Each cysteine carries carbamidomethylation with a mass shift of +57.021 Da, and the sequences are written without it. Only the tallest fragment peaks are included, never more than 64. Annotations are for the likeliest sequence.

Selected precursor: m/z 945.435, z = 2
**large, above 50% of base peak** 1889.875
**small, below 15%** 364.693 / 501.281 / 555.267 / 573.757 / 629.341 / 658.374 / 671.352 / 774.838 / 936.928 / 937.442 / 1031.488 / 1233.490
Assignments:
- 501.28: y5
- 1031.49: y10
- 573.76: y11++ +D
- 774.84: y15++
- 629.34: b6
- 1233.49: b12
- 936.93: prec-NH3++
- 1889.88: prec
Suggested sequence: VLQ[Deamidated]GMVDDGSDDRPAGTR
How sure: 85%
Calculated mass: 1888.8585 Da; Bonds covered: 6 of 17; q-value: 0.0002; Protein: PDZ and LIM domain protein 3 (PDLIM3, Q53GG5); Species: Homo sapiens; Order taken from the database: V1-Q3, G4-V6, G9-D12, P14-R18

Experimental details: Taxon: Homo sapiens. Protein cleavage by trypsin. Analysis was carried out on timsTOF Pro. Where isotope peaks gave a fragment's charge, it was converted to its singly charged m/z.